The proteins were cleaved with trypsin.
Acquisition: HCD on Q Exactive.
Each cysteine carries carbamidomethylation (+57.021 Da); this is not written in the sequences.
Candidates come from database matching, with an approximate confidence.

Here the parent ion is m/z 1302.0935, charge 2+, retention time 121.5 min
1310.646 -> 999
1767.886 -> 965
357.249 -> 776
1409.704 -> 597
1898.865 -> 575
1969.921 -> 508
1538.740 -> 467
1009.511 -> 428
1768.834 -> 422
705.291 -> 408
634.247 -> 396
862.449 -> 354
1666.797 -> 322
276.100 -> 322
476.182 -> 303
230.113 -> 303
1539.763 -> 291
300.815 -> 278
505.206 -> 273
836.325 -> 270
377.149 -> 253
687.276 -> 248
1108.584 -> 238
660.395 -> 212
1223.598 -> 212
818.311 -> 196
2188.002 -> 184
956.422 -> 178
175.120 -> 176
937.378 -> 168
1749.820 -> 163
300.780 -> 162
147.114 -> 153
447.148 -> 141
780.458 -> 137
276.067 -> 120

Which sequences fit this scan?
TQM[Oxidation]QEAMTQEVSDVFSDTTTPIK
Est. probability: 99%

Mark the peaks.
1310.65 y12, 1767.89 y16, 357.25 y3, 1409.70 y13, 1969.92 y18, 1538.74 y14, 1009.51 y9, 705.29 b6, 634.25 b5, 862.45 y8, 1666.80 y15, 276.10 int. QM[Oxidation], 476.18 int. M[Oxidation]QEA, 230.11 b2, 505.21 b4, 836.33 b7, 377.15 b3, 687.28 b6-H2O, 1108.58 y10, 660.40 y6, 1223.60 y11, 818.31 b7-H2O, 937.38 b8, 1749.82 y16-H2O, 147.11 y1

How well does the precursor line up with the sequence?
The expected m/z is 1302.0962, making the error -2.1 ppm.

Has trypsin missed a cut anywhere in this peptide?
No missed sites.